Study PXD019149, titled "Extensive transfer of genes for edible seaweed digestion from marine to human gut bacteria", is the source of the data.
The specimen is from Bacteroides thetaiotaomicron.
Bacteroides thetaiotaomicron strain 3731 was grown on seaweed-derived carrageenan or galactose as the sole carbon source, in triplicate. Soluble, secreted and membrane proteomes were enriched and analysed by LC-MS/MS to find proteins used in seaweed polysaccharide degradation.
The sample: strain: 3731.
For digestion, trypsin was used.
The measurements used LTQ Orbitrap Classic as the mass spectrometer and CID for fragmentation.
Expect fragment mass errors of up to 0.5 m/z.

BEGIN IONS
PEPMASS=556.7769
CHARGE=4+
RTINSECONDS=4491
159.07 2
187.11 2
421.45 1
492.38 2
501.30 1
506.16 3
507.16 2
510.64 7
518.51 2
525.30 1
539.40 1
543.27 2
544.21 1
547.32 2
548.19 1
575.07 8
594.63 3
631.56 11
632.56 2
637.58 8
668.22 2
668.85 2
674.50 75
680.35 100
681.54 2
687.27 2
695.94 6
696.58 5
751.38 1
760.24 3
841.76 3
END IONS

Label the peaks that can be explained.
187.11  b2
518.51  y8^2
543.27  b5
544.21  b5 isotope
575.07  y9^2
594.63  y14^3
631.56  y10^2
637.58  y15^3
674.50  y16-H2O^3 or y16-NH3^3
680.35  y16^3
695.94  y11^2
760.24  y12^2
841.76  y13^2

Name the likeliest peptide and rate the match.
1) SVQEVYQELIEDMKNDRK (near certain)